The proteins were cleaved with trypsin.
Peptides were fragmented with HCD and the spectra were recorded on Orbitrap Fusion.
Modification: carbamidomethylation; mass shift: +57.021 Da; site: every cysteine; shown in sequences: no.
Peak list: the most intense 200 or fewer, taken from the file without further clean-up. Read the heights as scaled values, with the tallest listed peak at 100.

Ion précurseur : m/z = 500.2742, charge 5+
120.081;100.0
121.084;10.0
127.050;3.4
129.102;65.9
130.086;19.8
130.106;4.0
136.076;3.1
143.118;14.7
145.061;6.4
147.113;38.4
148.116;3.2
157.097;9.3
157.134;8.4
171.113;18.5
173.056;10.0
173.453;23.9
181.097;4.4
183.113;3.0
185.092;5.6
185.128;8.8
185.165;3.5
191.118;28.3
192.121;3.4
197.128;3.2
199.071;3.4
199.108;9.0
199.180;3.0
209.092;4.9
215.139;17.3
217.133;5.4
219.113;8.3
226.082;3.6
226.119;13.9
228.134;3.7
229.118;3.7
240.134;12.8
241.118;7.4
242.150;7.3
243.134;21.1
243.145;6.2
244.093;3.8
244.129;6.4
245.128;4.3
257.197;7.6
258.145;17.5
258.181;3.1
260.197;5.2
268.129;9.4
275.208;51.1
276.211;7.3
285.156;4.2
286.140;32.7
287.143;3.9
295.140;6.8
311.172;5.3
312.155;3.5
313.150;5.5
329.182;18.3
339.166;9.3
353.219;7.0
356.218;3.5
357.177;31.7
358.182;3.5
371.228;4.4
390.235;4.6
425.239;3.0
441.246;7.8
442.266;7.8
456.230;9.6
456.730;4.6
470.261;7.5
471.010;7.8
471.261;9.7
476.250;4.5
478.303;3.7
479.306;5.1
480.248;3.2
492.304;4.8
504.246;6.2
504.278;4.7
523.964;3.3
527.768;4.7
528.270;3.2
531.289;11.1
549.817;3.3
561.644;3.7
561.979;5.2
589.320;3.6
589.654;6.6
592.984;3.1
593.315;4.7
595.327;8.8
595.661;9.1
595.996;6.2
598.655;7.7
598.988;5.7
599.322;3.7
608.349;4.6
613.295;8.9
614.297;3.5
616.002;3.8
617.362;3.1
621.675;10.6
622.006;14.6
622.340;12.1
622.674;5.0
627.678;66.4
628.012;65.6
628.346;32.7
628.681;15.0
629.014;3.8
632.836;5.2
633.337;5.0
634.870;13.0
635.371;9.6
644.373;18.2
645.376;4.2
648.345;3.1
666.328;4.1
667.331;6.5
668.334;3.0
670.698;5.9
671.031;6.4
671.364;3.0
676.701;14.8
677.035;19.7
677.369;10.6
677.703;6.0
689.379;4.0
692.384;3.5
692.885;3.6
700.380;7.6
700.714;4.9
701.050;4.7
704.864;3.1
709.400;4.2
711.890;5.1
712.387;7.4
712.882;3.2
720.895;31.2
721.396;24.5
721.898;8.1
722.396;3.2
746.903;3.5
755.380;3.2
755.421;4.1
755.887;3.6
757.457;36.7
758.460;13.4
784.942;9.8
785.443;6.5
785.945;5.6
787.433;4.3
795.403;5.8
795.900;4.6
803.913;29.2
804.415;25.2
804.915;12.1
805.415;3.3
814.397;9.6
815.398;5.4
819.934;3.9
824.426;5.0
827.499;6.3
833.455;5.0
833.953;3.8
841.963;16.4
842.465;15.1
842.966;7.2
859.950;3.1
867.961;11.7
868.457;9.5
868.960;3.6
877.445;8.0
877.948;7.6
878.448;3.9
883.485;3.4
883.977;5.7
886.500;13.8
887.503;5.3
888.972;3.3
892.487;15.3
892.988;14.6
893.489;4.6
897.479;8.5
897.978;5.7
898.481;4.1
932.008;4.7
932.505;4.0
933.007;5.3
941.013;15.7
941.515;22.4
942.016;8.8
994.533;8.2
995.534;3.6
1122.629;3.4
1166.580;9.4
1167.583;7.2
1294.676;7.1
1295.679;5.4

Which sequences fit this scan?
IN[Deamidated]GLAFPTNKGDGLDRPILNDKK (98%)

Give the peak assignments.
147.113 -> y(1) +K, 275.208 -> y(2) +K, 390.235 -> y(3) +D, 504.278 -> y(4) +N, 617.362 -> y(5) +L, 827.499 -> y(7) +PI, 492.304 -> y(8)++ +R, 549.817 -> y(9)++ +D, 634.870 -> y(11)++ +GL, 692.384 -> y(12)++ +D, 720.895 -> y(13)++ +G, 784.942 -> y(14)++ +K, 841.963 -> y(15)++ +N, 561.644 -> y(15)+++, 892.487 -> y(16)++ +T, 595.327 -> y(16)+++, 676.701 -> y(18)+++ +FP, 700.380 -> y(19)+++ +A, 229.118 -> b(2) +IN[Deamidated], 286.140 -> b(3) +G, 470.261 -> b(5) +LA, 129.102 -> y(1)-H2O, 130.086 -> y(1)-NH3, 257.197 -> y(2)-H2O, 258.181 -> y(2)-NH3, 244.129 -> y(4)-NH3++, 711.890 -> y(13)-H2O++, 712.387 -> y(13)-NH3++, 833.455 -> y(15)-NH3++, 883.485 -> y(16)-H2O++, 883.977 -> y(16)-NH3++, 268.129 -> b(3)-H2O, 258.145 -> a(3), 442.266 -> a(5), 143.118 -> internal GL-CO, 145.061 -> internal N[Deamidated]G-CO, 157.134 -> internal LA-CO, 171.113 -> internal GL, 173.056 -> internal N[Deamidated]G, 181.097 -> internal PT-H2O, 185.128 -> internal LA, 191.118 -> internal AF-CO, 199.108 -> internal PT, 217.133 -> internal FP-CO, 219.113 -> internal AF, 228.134 -> internal LN, 242.150 -> internal GLA, 243.145 -> internal NK, 245.128 -> internal FP, 295.140 -> internal PTN-H2O, 313.150 -> internal PTN, 357.177 -> internal N[Deamidated]GLA, 441.246 -> internal PTNK, 613.295 -> internal PTNKGD, 120.081 -> imm(F), 121.084 -> imm(F) isotope, 130.106 -> y(1)-H2O isotope, 148.116 -> y(1) isotope, 192.121 -> internal AF-CO isotope, 276.211 -> y(2) isotope, 287.143 -> b(3) isotope, 358.182 -> internal N[Deamidated]GLA isotope, 561.979 -> y(15)+++ isotope, 595.661 -> y(16)+++ isotope, 595.996 -> y(16)+++ 2nd isotope, 614.297 -> internal PTNKGD isotope, 635.371 -> y(11)++ isotope, 677.035 -> y(18)+++ isotope, 677.369 -> y(18)+++ 2nd isotope, 677.703 -> y(18)+++ 3rd isotope, 692.885 -> y(12)++ isotope, 700.714 -> y(19)+++ isotope, 701.050 -> y(19)+++ 2nd isotope, 712.882 -> y(13)-NH3++ isotope, 721.396 -> y(13)++ isotope, 721.898 -> y(13)++ 2nd isotope, 722.396 -> y(13)++ 3rd isotope, 785.443 -> y(14)++ isotope, 785.945 -> y(14)++ 2nd isotope, 833.953 -> y(15)-NH3++ isotope, 842.465 -> y(15)++ isotope, 842.966 -> y(15)++ 2nd isotope, 892.988 -> y(16)++ isotope, 893.489 -> y(16)++ 2nd isotope

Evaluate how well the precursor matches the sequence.
Calculated m/z: 500.2740; error: +0.4 ppm.